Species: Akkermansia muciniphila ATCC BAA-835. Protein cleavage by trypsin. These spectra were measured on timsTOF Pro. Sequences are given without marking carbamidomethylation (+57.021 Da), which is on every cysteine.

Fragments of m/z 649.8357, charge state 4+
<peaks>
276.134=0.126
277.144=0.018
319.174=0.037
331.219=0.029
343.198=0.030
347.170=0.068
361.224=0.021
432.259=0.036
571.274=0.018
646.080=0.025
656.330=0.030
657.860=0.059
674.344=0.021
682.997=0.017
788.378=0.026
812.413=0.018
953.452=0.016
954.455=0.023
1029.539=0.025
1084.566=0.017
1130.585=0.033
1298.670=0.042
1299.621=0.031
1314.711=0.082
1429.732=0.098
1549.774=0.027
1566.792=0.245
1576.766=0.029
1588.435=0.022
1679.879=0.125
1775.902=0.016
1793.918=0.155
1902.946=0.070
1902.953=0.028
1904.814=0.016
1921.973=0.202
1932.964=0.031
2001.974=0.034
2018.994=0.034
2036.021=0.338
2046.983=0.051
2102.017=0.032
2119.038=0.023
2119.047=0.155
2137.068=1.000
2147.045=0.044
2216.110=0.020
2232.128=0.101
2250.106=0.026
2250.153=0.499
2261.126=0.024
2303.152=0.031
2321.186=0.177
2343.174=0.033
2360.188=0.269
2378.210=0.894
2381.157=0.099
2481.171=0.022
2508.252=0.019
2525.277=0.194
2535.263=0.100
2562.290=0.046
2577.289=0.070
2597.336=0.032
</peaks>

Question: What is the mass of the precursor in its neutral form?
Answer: 2595.314 Da, where the mass equals 4 times (m/z − 1.00728).

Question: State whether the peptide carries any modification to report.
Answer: No, there is none to report.

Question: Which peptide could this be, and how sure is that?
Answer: AFGAITNQNIHDALTAQGVEVDRR [very high, 99%]

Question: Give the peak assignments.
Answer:
  2137.068 y19
  2378.210 y22
  2250.153 y20
  2036.021 y18
  2360.188 y22-H2O
  1566.792 y14
  1921.973 y17
  2525.277 y23
  2321.186 y21
  1793.918 y16
  2119.047 y19-H2O
  276.134 b3
  1679.879 y15
  2232.128 y20-H2O
  1429.732 y13
  1314.711 y12
  347.170 b4
  657.860 y12++
  319.174 a4
  2018.994 y18-NH3
  1130.585 y10
  343.198 int. GAIT
  331.219 y2
  1549.774 b15-H2O
  1029.539 y9
  2508.252 y23-NH3
  1775.902 y16-H2O

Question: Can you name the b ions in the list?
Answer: b3 and b4.

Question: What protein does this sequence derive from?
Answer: Large ribosomal subunit protein bL9 (rplI, B2URE5), residues 92 to 115.

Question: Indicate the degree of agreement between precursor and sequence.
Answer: That is an error of -0.6 ppm, since the calculated m/z is 649.8361.

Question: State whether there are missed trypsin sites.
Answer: 1 skipped, after R23.